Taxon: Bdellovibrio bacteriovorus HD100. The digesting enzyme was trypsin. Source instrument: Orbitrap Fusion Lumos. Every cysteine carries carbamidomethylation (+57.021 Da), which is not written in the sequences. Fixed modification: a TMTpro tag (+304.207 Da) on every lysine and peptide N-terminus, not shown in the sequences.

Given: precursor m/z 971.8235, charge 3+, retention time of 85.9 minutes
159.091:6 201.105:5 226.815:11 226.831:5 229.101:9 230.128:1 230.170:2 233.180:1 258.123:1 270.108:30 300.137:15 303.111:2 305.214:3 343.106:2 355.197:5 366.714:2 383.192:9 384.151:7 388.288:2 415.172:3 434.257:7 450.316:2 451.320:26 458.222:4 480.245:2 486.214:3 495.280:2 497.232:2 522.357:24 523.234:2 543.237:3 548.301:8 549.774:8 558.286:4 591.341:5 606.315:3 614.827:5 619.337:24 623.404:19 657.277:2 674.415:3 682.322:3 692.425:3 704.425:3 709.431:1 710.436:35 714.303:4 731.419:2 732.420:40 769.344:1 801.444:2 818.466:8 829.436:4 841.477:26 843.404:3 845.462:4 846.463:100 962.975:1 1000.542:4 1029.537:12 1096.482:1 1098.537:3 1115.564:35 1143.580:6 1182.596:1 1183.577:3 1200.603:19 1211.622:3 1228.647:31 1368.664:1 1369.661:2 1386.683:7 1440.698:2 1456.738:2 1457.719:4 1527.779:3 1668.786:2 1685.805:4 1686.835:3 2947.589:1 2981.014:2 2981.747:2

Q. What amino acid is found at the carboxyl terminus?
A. Lysine, symbol K.

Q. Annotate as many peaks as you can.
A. 159.091 [imm W], 201.105 [internal PM-CO], 229.101 [internal PM], 230.128 [internal AW-CO], 258.123 [internal AW], 270.108 [internal PGD], 300.137 [internal PMA], 303.111 [internal NGM], 305.214 [cleaved tag], 383.192 [internal PGDL], 384.151 [internal NPGD], 415.172 [internal WGNG], 434.257 [b1], 451.320 [y1], 480.245 [internal PGDLP], 486.214 [internal PMAW], 522.357 [y2], 543.237 [internal PMAWG], 548.301 [b2], 591.341 [a3], 619.337 [b3], 623.404 [y3], 657.277 [internal PMAWGN], 692.425 [y4-H2O], 704.425 [a4], 710.436 [y4], 732.420 [b4], 818.466 [a5], 829.436 [b5-NH3], 841.477 [y5], 843.404 [y13++], 846.463 [b5], 1000.542 [b7], 1029.537 [y7], 1098.537 [b8-NH3], 1115.564 [b8], 1143.580 [y8], 1182.596 [y9-H2O], 1183.577 [y20++], 1200.603 [y9], 1211.622 [b9-NH3], 1228.647 [b9], 1368.664 [y10-H2O], 1369.661 [y10-NH3], 1386.683 [y10], 1440.698 [y11-NH3], 1456.738 [b11], 1457.719 [y11], 1527.779 [b12], 1668.786 [y13-NH3], 1685.805 [y13]

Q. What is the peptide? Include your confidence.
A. ENALNPGDLPMAWGNGMMSTAK (confident, 99%)

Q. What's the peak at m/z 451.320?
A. The ion y1 accounts for m/z 451.320: the last residue (K), charge 1+.

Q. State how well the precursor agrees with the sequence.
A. theoretical_mz=971.8233; error=+0.2 ppm.